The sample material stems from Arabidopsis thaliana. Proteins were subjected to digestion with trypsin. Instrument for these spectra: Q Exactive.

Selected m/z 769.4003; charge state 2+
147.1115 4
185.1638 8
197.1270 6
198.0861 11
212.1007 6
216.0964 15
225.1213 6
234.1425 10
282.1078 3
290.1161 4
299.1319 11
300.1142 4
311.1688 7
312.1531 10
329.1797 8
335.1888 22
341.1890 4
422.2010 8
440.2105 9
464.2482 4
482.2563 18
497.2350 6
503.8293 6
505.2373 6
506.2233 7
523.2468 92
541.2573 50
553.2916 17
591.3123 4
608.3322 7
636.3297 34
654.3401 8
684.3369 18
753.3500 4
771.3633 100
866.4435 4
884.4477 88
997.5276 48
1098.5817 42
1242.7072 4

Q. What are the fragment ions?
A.
  147.1115 y1
  234.1425 y2
  335.1888 y3
  482.2563 y4
  553.2916 y5
  684.3369 y6
  771.3633 y7
  884.4477 y8
  997.5276 y9
  1098.5817 y10
  225.1213 b2
  312.1531 b3
  440.2105 b4
  541.2573 b5
  654.3401 b6
  464.2482 y4-H2O
  753.3500 y7-H2O
  866.4435 y8-H2O
  422.2010 b4-H2O
  523.2468 b5-H2O
  636.3297 b6-H2O
  197.1270 a2
  198.0861 int SQ-H2O
  216.0964 int SQ
  290.1161 int SMA
  311.1688 int LSQ-H2O
  329.1797 int LSQ

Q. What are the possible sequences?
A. [-17.0265]-QLSQTLISMAFTSK (0.99)

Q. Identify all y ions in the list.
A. y1, y2, y3, y4, y5, y6, y7, y8, y9 and y10.

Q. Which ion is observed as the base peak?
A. m/z 771.3633 is y7: the last 7 residues (SMAFTSK), charge 1+.

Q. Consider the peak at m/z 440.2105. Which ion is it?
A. Assignment for m/z 440.2105: b4, i.e. the first 4 residues (QLSQ), charge 1+.